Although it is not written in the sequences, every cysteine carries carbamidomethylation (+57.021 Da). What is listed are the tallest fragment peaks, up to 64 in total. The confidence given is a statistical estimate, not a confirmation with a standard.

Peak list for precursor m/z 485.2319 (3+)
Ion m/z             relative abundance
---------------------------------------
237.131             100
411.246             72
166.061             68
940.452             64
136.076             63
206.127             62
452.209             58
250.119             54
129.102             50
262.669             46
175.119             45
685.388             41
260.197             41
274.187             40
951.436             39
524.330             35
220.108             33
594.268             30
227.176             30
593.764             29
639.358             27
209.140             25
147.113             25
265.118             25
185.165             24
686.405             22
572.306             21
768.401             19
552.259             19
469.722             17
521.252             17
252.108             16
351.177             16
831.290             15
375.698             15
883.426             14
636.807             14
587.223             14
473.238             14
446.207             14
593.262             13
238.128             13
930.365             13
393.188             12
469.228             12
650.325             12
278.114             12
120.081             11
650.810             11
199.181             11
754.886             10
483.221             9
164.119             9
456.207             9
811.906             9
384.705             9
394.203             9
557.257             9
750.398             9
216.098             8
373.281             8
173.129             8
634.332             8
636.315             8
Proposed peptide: VHNYGDEDLHVR [99%]
Modified residues: none | Elemental formula: C62H92N20O21 | Precursor mass error: -0.5 ppm | Bond coverage: 11 of 11 | Source protein: Complement component c3b, tandem duplicate 1 (LOC127354096, A0A8C4GSL5) | Protein positions: 970-981 | Peptide ends: one end was not made by the enzyme | Residues whose order the peaks leave open: none
Peak identities: y1 (175.119) | y2 (274.187) | y3 (411.246) | y3++ (206.127) | y4 (524.330) | y4++ (262.669) | y5 (639.358) | y6 (768.401) | y6++ (384.705) | y7 (883.426) | y8 (940.452) | y9++ (552.259) | y11+++ (452.209) | b2 (237.131) | b3 (351.177) | b8 (930.365) | y6-H2O++ (375.698) | a2 (209.140) | internal-NY-CO (250.119) | internal-HN (252.108) | internal-NY (278.114) | imm. Y (136.076)

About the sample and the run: The sample analysed here came from Dicentrarchus labrax. Recorded for this sample: material: blood serum. Proteins were cut into peptides with trypsin. The instrument in this experiment was Orbitrap Exploris 480.